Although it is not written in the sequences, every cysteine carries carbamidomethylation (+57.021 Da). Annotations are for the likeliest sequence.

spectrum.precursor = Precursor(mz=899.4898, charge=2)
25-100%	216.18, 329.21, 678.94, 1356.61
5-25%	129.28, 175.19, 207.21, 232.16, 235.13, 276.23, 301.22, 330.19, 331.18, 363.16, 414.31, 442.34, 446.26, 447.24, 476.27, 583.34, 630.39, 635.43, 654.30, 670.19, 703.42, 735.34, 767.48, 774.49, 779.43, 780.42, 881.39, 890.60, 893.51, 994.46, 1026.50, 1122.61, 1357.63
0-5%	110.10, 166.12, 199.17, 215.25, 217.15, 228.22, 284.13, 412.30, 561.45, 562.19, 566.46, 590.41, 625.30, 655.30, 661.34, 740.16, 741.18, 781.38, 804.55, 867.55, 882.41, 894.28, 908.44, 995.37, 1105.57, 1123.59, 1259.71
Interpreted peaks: y1 +R 175.19, y2 +G 232.16, y3 +V 331.18, y4 +D 446.26, y5 +H 583.34, y6 +A 654.30, y7 +I 767.48, y8 +N 881.39, y9 +L 994.46, y10 +Q 1122.61, y11 +H 1259.71, y11++ 630.39, y12 +P 1356.61, y12++ 678.94, b2 +TN 216.18, b3 +L 329.21, b4 +I 442.34, b7 +PHQ 804.55, y2-NH3 215.25, y10-NH3 1105.57, y12-H2O++ 670.19, b2-NH3 199.17, a3 301.22, a4 414.31, prec-H2O++ 890.60, immonium H 110.10, y6 M+1 655.30, y8 M+1 882.41, y9 M+1 995.37, y10 M+1 1123.59, y12 M+1 1357.63
Top candidate: TNLIPHQLNIAHDVGR
Chance of being right: 99%
PTMs: none | Calculated mass: 1796.9646 Da | Error: +0.3 ppm | Share of listed intensity explained: 74% | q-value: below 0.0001 | Measured neutral mass: 1796.965 Da | Order taken from the database: T1-N2

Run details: The sample originates from Salmonella phage SPN3US. The sample: material: cells; medium: M9CA medium with glucose. For digestion, trypsin was used. Run on Orbitrap Fusion Lumos. Fragments were measured at unit resolution, so match them within 0.5 m/z.